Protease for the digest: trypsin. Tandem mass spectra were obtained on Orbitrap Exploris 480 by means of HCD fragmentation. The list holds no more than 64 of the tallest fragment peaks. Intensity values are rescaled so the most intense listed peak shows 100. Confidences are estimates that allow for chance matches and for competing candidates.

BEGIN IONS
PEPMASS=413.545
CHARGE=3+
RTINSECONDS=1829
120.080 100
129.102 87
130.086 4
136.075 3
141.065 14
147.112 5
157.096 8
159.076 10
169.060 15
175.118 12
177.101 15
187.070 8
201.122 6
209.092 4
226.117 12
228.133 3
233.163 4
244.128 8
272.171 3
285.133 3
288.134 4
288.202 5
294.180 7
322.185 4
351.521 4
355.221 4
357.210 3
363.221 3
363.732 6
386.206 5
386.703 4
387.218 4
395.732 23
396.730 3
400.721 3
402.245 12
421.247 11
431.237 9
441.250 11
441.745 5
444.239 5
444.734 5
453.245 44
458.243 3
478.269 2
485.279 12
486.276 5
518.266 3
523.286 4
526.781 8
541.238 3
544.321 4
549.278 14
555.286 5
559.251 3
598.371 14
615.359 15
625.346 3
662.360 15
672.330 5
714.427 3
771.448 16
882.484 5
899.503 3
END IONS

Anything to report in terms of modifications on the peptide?
Yes, the following: oxidation on M7.

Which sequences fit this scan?
EGFDKLM[+15.9949]NLR
Estimated probability: 99%

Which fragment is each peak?
175.118: y1
288.202: y2
402.245: y3
549.278: y4
662.360: y5
395.732: y6^2
453.245: y7^2
526.781: y8^2
351.521: y8^3
555.286: y9^2
187.070: b2
485.279: y4-CH4SO
363.732: y6-CH4SO^2
387.218: y6-NH3^2
421.247: y7-CH4SO^2
444.239: y7-H2O^2
444.734: y7-NH3^2
518.266: y8-NH3^2
169.060: b2-H2O
559.251: b5-H2O
672.330: b6-H2O
159.076: a2
228.133: internal NL
244.128: internal DK
357.210: internal DKL
120.080: imm. F